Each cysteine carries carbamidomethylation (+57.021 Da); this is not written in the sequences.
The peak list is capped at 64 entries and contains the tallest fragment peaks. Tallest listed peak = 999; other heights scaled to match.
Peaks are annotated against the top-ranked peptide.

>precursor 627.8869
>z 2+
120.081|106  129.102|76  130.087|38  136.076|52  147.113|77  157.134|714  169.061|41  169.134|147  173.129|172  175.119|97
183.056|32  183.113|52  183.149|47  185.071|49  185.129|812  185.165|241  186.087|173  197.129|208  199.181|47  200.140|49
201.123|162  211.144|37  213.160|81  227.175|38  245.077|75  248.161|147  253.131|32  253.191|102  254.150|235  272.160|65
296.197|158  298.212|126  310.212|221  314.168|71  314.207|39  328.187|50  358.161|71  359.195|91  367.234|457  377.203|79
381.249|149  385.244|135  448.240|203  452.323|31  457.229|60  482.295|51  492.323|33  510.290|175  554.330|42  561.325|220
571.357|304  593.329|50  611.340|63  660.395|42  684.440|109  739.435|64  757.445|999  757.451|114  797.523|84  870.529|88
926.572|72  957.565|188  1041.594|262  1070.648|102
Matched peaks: y1 at 147.11; y2 at 248.16; y3 at 377.20; y4 at 448.24; y5 at 561.33; y6 at 660.40; y7 at 757.45; y8 at 870.53; y9 at 957.57; y10 at 1070.65; b2 at 185.13; b3 at 298.21; b4 at 385.24; y1-18 at 129.10; y1-17 at 130.09; y3-18 at 359.20; y7-18 at 739.44; b4-18 at 367.23; a2 at 157.13; int PV-28 at 169.13; int LS-28 at 173.13; int LS-18 at 183.11; int IP-28 at 183.15; int VL-28 at 185.17; int PV at 197.13; int LL-28 at 199.18; int LS at 201.12; int IP at 211.14; int VL at 213.16; int LL at 227.18; int LLS-18 at 296.20; int IPV at 310.21; int LLS at 314.21; int PVLA at 381.25; int PVLAE at 510.29; int PVLAET at 611.34
Sequence: ALLSIPVLAETK
Probability: 0.99
Other possibilities: none in contention
PTMs: none
Monoisotopic mass: 1253.7595 Da
Precursor mass error: -0.2 ppm
Intensity explained: 73%
Backbone bonds with an ion: 10 of 11
Precursor neutral mass: 1253.759 Da

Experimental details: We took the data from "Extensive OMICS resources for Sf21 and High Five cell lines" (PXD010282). Organisms in this study: Spodoptera frugiperda and Trichoplusia ni. Sample details: strain: Sf21; material: cells; extract: tryptic peptides, high pH reversed-phase prefractionated; method: MaxQuant Andromeda peak list, HCD FTMS. Protease: trypsin. These are deconvoluted peaks, so an ion of higher charge, the precursor included, can appear at its 1+ m/z.